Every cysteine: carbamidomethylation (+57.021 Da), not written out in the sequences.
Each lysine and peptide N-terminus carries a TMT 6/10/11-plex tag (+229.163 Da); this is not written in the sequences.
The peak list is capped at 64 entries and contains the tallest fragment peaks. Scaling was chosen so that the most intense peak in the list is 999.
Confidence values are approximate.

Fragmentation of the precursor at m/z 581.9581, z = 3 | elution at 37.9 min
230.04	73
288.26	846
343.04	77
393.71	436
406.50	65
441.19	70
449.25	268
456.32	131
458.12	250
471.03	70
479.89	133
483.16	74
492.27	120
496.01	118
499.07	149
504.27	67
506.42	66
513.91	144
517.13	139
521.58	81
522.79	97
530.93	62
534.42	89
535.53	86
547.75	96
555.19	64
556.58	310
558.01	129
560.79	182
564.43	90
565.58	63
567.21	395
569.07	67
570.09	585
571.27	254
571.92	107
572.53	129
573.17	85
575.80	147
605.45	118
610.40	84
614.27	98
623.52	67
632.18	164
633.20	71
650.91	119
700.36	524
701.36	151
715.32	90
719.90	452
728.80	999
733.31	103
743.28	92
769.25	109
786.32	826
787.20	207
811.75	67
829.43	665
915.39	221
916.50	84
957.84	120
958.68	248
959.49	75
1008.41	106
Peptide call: LLDEEEAT(-h2o)DNDLR 60%; LLDEEEATDND(-h2o)LR 5%; LLDEEEATD(-h2o)NDLR 5%
These differ only in where the modification sits.
Precursor neutral mass: 1742.852 Da
Explained peaks, taking the likeliest candidate: 288.26 = y2 | 517.13 = y4 | 632.18 = y5 | 715.32 = y6 | 786.32 = y7 | 393.71 = y7²⁺ | 915.39 = y8 | 458.12 = y8²⁺ | 522.79 = y9²⁺ | 456.32 = b2 | 700.36 = b4 | 829.43 = b5 | 479.89 = b6²⁺ | 556.58 = b8²⁺ | 728.80 = b11²⁺ | 506.42 = b7-H2O²⁺ | 547.75 = b8-H2O²⁺ | 605.45 = b9-H2O²⁺ | 719.90 = b11-H2O²⁺ | 614.27 = b9²⁺ or y5-H2O | 633.20 = y5 iso1 | 787.20 = y7 iso1 | 916.50 = y8 iso1

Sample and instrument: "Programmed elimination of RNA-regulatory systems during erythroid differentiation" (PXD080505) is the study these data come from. Species in the dataset: Homo sapiens and Mus musculus. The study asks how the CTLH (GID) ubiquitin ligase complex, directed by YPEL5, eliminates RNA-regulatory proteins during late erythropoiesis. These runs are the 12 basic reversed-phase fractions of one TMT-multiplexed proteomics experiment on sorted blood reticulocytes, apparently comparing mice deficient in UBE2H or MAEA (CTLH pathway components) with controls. Sample conditions: material: sorted blood reticulocytes; method: TMT multiplexed, SPS-MS3 with FAIMS; fraction: BPRP fraction 04. The peptides result from digestion with trypsin. Which fragmentation method? CID. Fragment tolerance: 0.5 m/z.